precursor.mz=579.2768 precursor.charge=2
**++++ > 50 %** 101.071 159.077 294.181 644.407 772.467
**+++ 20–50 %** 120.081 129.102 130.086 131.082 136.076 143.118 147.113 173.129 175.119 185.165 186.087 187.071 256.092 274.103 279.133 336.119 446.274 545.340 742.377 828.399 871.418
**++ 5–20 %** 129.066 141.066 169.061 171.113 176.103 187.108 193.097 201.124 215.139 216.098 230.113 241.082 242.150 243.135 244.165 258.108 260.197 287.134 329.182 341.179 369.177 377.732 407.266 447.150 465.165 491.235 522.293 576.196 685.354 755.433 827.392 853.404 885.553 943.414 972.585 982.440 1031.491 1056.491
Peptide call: TGQEGYDIFK
Probability: 99%
Alternative assignments: none found
Chemical formula: C52H76N12O18; Calculated mass: 1156.5401 Da; Precursor mass error: -0.9 ppm; Matched intensity: 43%; Backbone bonds with an ion: 9 of 9; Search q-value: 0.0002; Observed mass: 1156.539 Da; Residues whose order the peaks leave open: none
Fragment assignments: 147.113 (y1), 294.181 (y2), 407.266 (y3), 522.293 (y4), 685.354 (y5), 742.377 (y6), 871.418 (y7), 1056.491 (y9), 159.077 (b2), 287.134 (b3), 129.102 (y1-H2O), 130.086 (y1-NH3), 853.404 (y7-H2O), 491.235 (y8-H2O++), 141.066 (b2-H2O), 131.082 (a2), 336.119 (int(GYD)), 465.165 (int(EGYD)), 101.071 (imm(Q)), 120.081 (imm(F)), 136.076 (imm(Y))

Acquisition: The digest was prepared with trypsin. How were the spectra acquired? On Q Exactive HF, using HCD.